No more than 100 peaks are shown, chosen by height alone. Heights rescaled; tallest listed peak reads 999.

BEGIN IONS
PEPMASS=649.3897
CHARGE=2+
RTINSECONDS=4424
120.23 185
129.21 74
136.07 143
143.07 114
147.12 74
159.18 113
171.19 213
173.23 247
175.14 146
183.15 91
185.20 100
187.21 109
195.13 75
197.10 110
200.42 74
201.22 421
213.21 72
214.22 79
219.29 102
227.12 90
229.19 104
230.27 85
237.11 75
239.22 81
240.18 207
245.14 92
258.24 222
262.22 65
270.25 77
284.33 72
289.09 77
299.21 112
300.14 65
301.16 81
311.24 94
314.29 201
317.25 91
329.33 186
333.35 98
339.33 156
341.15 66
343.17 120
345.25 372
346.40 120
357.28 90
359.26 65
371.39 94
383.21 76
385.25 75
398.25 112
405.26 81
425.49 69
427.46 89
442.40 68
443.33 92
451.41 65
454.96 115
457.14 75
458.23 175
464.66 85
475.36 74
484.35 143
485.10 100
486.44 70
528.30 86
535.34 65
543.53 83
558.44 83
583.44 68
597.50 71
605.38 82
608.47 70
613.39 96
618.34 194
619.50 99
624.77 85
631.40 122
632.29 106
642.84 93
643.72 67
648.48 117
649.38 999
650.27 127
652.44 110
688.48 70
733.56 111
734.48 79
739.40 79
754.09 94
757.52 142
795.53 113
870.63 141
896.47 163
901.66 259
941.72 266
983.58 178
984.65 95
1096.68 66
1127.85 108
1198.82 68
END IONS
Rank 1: VASVALEAVIPTK, 0.99
Elemental formula: C59H104N14O18
Backbone bonds with an ion: 9 of 12
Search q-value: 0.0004
Source protein: Methionine--tRNA ligase (metG, Q9RUF3)
Residues: 473-485
Taxon: Deinococcus radiodurans
Precursor neutral mass: 1296.765 Da
Order not fixed by the main ion series: E7-V9, P11-T12
Assigned peaks: y1-H2O 129.21; y1 147.12; b2 171.19; b3-H2O 240.18; b3 258.24; a4 329.33; b4-H2O 339.33; y3 345.25; b4 357.28; y4 458.23; b7-H2O 652.44; y7 757.52; y8 870.63; y9 941.72; y11 1127.85; y12 1198.82

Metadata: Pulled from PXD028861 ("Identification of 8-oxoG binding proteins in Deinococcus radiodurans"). Species sampled: Deinococcus radiodurans R1 = ATCC 13939 = DSM 20539. Sample conditions: strain: R1 (ATCC 13939); material: whole-cell lysate; genotype: wild type; treatment: 8-oxoG-modified RNA bait; medium: TGY; time: harvested at OD600 0.8; extract: RNA affinity pull-down eluate. The protease here was trypsin. The technique used to fragment the peptides was HCD. Fragments were measured at unit resolution, so match them within 0.5 m/z.